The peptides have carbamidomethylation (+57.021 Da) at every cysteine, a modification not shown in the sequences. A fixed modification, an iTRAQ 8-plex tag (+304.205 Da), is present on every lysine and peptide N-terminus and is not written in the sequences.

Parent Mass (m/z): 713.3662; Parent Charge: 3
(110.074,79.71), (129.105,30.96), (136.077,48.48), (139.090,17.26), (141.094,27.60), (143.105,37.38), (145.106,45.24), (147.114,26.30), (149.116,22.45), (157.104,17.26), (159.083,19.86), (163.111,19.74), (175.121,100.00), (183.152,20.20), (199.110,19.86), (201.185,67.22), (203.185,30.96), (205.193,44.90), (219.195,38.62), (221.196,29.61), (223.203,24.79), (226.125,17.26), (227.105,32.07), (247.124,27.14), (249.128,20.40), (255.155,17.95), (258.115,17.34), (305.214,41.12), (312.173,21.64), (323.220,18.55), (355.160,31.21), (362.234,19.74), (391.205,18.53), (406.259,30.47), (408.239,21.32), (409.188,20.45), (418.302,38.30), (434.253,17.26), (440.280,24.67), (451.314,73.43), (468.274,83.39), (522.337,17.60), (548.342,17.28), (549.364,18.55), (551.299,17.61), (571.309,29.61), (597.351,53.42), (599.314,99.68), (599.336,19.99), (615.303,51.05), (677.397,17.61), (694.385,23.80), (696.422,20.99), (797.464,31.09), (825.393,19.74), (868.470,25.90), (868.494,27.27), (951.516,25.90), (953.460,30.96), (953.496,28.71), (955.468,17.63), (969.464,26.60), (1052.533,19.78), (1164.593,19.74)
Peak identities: 175.121 y1, 312.173 y2, 597.351 y5, 696.422 y6, 797.464 y7, 868.494 y8, 468.274 b1, 599.314 b2, 953.460 b5, 1052.533 b6, 408.239 y3-17, 440.280 a1, 355.160 PEQ internal, 110.074 imm. H, 136.077 imm. Y, 305.214 tag ion
Candidate sequences: {"YMPEQVAM[Oxidation]ATVTALHR": 0.98}
Formula: C86[13C]7H152N25[15N]O27S2
Theoretical neutral mass: 2137.0967 Da
Precursor mass error: -9.3 ppm
Share of listed intensity explained: 36%
Cleavages seen: 10 of 15
Protein: Fructose-bisphosphate aldolase (ALDOB, A0ABI7WN22)
Position in protein: 272-287
Organism: Felis catus
Order taken from the database: P3-Q5, A7-M8, T12-L14

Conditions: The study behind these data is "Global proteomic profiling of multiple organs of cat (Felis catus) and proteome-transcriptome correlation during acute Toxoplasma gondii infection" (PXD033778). The sample originates from Felis catus. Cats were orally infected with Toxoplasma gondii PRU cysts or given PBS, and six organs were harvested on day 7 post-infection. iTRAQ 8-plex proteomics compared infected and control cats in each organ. Recorded for this sample: time: 7 days post-infection. Digestion enzyme: trypsin. These spectra were measured on TripleTOF 5600.